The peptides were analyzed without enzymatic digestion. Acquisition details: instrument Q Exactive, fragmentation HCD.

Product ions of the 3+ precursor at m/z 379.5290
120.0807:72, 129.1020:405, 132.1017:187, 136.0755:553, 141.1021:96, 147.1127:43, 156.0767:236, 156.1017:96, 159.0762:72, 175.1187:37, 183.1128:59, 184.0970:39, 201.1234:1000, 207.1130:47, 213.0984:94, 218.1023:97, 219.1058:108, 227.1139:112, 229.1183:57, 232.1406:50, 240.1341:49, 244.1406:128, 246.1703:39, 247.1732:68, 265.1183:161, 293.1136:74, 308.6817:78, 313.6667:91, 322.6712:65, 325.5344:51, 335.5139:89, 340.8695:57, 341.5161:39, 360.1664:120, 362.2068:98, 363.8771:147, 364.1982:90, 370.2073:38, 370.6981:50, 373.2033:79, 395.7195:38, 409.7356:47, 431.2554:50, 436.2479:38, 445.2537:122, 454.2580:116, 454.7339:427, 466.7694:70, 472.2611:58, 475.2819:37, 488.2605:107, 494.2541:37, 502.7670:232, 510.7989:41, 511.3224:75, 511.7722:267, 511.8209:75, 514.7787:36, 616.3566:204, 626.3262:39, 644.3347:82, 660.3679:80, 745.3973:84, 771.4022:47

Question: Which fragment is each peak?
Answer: 156.08 [y1], 213.10 [y2], 360.17 [y3], 488.26 [y4], 616.36 [y5], 308.68 [y5^2+], 745.40 [y6], 373.20 [y6^2+], 454.73 [y7^2+], 229.12 [b2], 364.20 [y6-H2O^2+], 502.77 [y8-NH3^2+], 201.12 [a2], 265.12 [internal-YE-CO], 293.11 [internal-YE], 120.08 [F immonium], 136.08 [Y immonium]

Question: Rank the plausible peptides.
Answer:
1. DIYEKKFGH, probability 99%

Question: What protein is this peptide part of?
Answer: Meiosis regulator and mRNA stability factor 1 (MARF1, Q9Y4F3), residues 902 to 910.

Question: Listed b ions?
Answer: b2.

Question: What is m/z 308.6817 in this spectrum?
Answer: You are looking at y5^2+ at m/z 308.6817, which corresponds to the last 5 residues (KKFGH), charge 2+.